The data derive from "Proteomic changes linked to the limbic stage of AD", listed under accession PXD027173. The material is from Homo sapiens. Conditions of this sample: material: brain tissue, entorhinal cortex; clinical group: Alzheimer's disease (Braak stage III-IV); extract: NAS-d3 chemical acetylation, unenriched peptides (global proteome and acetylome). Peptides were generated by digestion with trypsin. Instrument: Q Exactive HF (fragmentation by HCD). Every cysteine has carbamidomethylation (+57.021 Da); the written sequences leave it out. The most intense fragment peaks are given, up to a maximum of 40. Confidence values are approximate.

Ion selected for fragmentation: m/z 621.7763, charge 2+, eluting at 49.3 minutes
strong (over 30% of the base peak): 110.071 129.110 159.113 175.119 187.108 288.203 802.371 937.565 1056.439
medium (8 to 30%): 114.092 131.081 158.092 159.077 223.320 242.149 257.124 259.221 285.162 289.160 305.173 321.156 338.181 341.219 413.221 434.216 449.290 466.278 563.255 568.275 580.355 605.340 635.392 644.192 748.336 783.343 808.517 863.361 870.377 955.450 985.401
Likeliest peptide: SVADSGEYVCR (secure)
Chemical formula: C50H79N15O20S
Calculated monoisotopic mass: 1241.5347 Da
Mass error: +2.7 ppm
Protein's organism: Homo sapiens
Measured neutral mass: 1241.538 Da
Residues the ladder does not order: S1-V2, G6-Y8, V9-C10
Marked peaks: y(1)-NH3 = 158.092, a(2) = 159.113, y(1) = 175.119, b(2) = 187.108, y(3) = 434.216, y(6) = 783.343, y(7) = 870.377, y(8) = 985.401, y(9) = 1056.439